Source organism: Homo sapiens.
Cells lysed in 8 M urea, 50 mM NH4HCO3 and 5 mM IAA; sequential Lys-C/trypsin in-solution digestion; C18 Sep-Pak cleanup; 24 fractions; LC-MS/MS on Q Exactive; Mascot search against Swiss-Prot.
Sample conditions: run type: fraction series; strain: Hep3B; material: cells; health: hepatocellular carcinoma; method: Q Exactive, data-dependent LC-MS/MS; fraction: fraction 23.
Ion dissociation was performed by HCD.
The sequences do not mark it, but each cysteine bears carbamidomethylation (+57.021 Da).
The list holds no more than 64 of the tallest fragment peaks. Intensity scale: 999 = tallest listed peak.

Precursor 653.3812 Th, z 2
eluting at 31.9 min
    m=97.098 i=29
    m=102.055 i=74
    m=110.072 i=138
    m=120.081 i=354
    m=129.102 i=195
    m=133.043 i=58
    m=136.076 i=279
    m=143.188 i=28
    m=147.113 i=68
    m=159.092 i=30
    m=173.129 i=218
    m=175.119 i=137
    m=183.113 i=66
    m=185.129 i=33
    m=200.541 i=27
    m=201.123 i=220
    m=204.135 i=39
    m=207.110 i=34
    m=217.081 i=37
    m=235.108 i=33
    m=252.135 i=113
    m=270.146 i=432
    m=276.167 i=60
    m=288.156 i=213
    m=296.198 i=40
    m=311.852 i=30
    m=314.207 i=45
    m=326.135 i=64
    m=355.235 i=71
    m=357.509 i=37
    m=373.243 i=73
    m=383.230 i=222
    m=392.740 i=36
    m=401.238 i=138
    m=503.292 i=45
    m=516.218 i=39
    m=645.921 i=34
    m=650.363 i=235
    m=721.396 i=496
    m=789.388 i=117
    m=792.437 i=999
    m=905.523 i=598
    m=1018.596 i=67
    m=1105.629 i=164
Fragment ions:
m/z 175.119: y1 +R
m/z 276.167: y2 +T
m/z 503.292: y4 +QV
m/z 650.363: y5 +F
m/z 721.396: y6 +A
m/z 792.437: y7 +A
m/z 905.523: y8 +I
m/z 1018.596: y9 +L
m/z 1105.629: y10 +S
m/z 201.123: b2 +LS
m/z 288.156: b3 +S
m/z 401.238: b4 +L
m/z 183.113: b2-H2O
m/z 270.146: b3-H2O
m/z 383.230: b4-H2O
m/z 173.129: a2
m/z 373.243: a4
m/z 185.129: internal IA
m/z 296.198: internal SLI-H2O
m/z 314.207: internal SLI
m/z 120.081: immonium F
Peptide call: LSSLIAAFQVTR
ID confidence: 99%
Error: +2.0 ppm
Matched intensity: 75%
Protein: Replication factor C subunit 5 (RFC5, P40937)
Protein positions: 322-333
Species: Homo sapiens
Order taken from the database: L1-S2, Q9-V10